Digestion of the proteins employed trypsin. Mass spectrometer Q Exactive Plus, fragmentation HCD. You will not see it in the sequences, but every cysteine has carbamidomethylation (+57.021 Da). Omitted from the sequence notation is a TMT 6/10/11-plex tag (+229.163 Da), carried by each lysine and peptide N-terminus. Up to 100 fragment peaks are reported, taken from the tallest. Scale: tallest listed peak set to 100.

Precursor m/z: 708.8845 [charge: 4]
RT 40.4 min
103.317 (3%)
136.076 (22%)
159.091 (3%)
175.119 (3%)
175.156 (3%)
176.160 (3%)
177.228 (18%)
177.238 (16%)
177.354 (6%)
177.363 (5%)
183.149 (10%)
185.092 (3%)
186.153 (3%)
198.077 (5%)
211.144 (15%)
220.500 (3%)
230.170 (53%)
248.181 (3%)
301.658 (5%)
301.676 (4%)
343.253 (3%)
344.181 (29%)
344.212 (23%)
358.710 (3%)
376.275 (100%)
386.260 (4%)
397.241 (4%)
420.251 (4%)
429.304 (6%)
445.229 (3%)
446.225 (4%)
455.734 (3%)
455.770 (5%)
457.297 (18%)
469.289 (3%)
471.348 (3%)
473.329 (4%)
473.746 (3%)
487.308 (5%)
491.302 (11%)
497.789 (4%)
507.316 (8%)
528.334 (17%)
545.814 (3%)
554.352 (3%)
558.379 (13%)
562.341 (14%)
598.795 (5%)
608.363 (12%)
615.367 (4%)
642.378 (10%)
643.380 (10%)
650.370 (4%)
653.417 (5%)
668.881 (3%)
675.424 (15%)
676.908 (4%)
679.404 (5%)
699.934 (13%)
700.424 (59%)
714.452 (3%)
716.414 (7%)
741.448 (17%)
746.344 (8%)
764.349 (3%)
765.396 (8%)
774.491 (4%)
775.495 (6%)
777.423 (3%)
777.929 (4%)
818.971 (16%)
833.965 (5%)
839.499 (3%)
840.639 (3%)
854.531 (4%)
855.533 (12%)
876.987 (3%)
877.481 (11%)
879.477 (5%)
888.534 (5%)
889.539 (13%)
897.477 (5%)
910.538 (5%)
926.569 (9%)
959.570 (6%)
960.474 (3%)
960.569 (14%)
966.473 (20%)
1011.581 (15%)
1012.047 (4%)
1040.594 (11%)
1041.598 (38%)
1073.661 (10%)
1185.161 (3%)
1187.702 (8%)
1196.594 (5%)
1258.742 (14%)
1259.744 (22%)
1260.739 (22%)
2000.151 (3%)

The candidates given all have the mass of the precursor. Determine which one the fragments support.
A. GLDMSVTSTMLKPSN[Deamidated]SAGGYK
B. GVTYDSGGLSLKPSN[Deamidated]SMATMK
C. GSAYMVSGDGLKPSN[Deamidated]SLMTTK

(B)

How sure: fairly confident, 95%
Ions assigned:
- Imm-Y, 136.08
- whole tag, 230.17
- y1, 376.28
- b2, 386.26
- b3, 487.31
- y2, 507.32
- int SLK, 558.38
- y9++, 598.80
- y3, 608.36
- b4, 650.37
- y4, 679.40
- b5, 765.40
- y10++, 777.42
- y10++ isotope, 777.93
- b12++, 818.97
- y11++, 833.97
- y12++, 877.48
- y6, 897.48
- b8, 966.47
- b16++, 1012.05
- y9, 1196.59